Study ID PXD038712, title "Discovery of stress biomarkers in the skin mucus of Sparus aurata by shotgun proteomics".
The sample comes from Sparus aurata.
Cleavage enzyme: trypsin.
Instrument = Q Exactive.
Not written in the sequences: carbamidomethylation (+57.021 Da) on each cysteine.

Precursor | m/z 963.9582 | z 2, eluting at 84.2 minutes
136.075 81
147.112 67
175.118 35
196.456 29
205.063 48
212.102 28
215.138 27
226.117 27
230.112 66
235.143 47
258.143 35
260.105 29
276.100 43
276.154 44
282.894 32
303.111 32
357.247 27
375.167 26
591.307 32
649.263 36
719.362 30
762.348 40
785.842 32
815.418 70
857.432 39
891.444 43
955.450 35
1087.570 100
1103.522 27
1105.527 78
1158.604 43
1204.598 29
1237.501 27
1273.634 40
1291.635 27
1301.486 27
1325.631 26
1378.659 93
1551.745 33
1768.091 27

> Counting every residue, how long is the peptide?
It has 17 residues.

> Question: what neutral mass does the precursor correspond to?
1925.902 Da, where the mass equals 2 times (m/z − 1.00728).

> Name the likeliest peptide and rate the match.
  FGMNVSSVSQKIEEDEK 99%

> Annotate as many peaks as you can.
mz,ion
1378.659,y12
1105.527,y9
147.112,y1
276.154,y2
762.348,y6
649.263,y5
258.143,y2-H2O
303.111,int. GMN
1204.598,y10
1291.635,y11

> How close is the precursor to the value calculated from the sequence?
Calculated m/z 963.9593 implies an error of -1.1 ppm.

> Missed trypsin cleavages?
The number of missed sites is 1: after K11.

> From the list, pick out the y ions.
y1, y2, y5, y6, y9, y10, y11 and y12.

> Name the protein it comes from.
SAP domain containing ribonucleoprotein (sarnp, A0A671UZD7), residues 165 to 181.